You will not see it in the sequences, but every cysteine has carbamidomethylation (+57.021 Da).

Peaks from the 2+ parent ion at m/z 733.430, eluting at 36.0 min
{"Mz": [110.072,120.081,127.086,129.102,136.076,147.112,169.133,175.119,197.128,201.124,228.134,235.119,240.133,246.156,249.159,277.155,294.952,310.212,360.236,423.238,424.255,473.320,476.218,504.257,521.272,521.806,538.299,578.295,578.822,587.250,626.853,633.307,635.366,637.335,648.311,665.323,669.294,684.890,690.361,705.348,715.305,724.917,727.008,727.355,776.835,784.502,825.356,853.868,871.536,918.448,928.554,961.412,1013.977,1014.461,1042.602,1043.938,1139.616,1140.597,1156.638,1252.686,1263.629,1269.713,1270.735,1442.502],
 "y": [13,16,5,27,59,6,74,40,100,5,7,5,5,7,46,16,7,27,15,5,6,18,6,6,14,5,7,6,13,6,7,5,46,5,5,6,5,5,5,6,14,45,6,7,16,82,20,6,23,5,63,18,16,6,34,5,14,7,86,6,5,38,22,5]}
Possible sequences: {"PVINNGSPTILGKR": 0.99}
Elemental formula: C64H112N20O19
Monoisotopic mass: 1464.8413 Da
Share of listed intensity explained: 65%
Bonds covered: 10 of 13
From protein: Metastasis-associated protein MTA1 (MTA1, Q13330)
Protein positions: 570-583
Taxon: Homo sapiens
What each peak is: [(175.119, "y1"), (360.236, "y3"), (473.320, "y4"), (784.502, "y7"), (871.536, "y8"), (928.554, "y9"), (1042.602, "y10"), (521.806, "y10++"), (1156.638, "y11"), (578.822, "y11++"), (1269.713, "y12"), (635.366, "y12++"), (684.890, "y13++"), (197.128, "b2"), (310.212, "b3"), (424.255, "b4"), (538.299, "b5"), (1139.616, "y11-NH3"), (1252.686, "y12-NH3"), (626.853, "y12-NH3++"), (521.272, "b5-NH3"), (578.295, "b6-NH3"), (665.323, "b7-NH3"), (169.133, "a2"), (724.917, "precursor-NH3++"), (228.134, "int. IN")]

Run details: This sample is of Homo sapiens origin. The fragments were produced by HCD.